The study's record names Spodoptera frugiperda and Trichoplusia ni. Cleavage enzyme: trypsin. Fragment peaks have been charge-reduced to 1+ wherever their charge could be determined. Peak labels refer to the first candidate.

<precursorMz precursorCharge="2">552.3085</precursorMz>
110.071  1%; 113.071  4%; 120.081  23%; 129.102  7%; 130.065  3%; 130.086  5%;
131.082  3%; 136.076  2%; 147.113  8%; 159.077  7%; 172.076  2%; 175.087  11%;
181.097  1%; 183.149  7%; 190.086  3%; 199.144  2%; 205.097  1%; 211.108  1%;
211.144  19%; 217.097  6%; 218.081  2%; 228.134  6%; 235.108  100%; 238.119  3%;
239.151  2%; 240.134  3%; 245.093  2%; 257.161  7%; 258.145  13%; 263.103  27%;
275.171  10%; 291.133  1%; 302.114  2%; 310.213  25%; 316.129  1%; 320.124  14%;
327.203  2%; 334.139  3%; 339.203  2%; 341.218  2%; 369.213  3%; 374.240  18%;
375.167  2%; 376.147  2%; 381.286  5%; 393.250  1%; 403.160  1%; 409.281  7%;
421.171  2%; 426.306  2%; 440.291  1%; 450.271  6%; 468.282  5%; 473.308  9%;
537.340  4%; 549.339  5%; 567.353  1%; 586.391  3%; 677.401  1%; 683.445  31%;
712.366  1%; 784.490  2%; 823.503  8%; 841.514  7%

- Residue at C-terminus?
  Lysine (K).

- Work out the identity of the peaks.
  147.113 is y1, 275.171 is y2, 374.240 is y3, 473.308 is y4, 586.391 is y5, 683.445 is y6, 784.490 is y7, 841.514 is y8, 263.103 is b2, 320.124 is b3, 421.171 is b4, 129.102 is y1-H2O, 130.086 is y1-NH3, 257.161 is y2-H2O, 258.145 is y2-NH3, 823.503 is y8-H2O, 245.093 is b2-H2O, 302.114 is b3-H2O, 403.160 is b4-H2O, 712.366 is b7-H2O, 235.108 is a2, 131.082 is int GT-CO, 159.077 is int GT, 183.149 is int PL-CO, 199.144 is int VV, 205.097 is int FG, 211.144 is int PL, 228.134 is int VQ, 310.213 is int PLV, 327.203 is int VVQ, 369.213 is int GTPL, 409.281 is int PLVV, 537.340 is int PLVVQ, 120.081 is immonium F

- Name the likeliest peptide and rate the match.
  DFGTPLVVQK
How sure: almost certain
Other possibilities: none found

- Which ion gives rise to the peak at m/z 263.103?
  The ion b2 accounts for m/z 263.103: the first 2 residues (DF), charge 1+.